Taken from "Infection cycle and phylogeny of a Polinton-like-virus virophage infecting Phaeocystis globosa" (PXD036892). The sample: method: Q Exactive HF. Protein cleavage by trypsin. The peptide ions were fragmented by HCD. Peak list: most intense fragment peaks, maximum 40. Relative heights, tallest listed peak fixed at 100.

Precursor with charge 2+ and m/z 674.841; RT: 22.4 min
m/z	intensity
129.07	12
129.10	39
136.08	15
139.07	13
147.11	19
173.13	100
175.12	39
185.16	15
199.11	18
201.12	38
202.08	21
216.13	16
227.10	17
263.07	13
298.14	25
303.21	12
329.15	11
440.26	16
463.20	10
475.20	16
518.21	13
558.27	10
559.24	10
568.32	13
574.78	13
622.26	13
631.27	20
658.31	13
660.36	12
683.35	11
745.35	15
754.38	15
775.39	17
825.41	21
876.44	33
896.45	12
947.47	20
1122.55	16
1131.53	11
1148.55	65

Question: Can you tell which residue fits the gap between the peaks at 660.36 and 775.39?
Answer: Difference 115.03, in line with aspartate (D) (residue mass 115.03).

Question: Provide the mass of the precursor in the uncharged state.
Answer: 1347.667 Da, where the mass equals 2 times (m/z − 1.00728).

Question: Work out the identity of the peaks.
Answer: 175.12: y(1); 303.21: y(2); 660.36: y(5); 775.39: y(6); 876.44: y(7); 947.47: y(8); 1148.55: y(10); 574.78: y(10)++; 201.12: b(2); 1131.53: y(10)-NH3; 173.13: a(2); 202.08: int. SN

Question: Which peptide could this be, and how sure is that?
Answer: TVSNATDDLEKR 99%

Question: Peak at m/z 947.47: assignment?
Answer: Identity of m/z 947.47: y(8) - the last 8 residues (ATDDLEKR), charge 1+.